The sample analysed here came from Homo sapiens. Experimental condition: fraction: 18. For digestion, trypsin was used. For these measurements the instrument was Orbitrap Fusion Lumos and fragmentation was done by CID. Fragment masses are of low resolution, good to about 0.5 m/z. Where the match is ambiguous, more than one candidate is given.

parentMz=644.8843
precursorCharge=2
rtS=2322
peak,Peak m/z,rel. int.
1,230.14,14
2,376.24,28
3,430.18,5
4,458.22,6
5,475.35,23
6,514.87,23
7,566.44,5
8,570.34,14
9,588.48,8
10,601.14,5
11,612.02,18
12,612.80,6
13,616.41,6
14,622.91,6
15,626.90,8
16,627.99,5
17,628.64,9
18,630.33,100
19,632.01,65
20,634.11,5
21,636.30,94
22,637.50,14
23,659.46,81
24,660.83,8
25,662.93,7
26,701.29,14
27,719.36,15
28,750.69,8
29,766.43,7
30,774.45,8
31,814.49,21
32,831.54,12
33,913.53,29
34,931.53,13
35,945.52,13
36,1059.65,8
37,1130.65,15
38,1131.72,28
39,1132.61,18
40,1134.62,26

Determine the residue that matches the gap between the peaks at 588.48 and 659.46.
Delta = 70.98; match: alanine (A) (residue mass 71.04).

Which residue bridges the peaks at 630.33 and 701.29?
Here the gap is 70.96, a match for alanine (A) with its residue mass of 71.04.

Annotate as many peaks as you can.
376.24  y1
475.35  y2
588.48  y3
659.46  y4
774.45  y5
831.54  y6
945.52  y7
458.22  b2
630.33  b4
701.29  b5
913.53  b7
570.34  y3-H2O
430.18  a2
814.49  b6 or y6-NH3
636.30  prec-H2O++

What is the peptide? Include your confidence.
(tmt)-NNGDAIVK(tmt) (0.99)

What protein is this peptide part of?
RNA-binding protein 12B (RBM12B, Q8IXT5), residues 193 to 200.

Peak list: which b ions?
b2, b4, b5 and b7.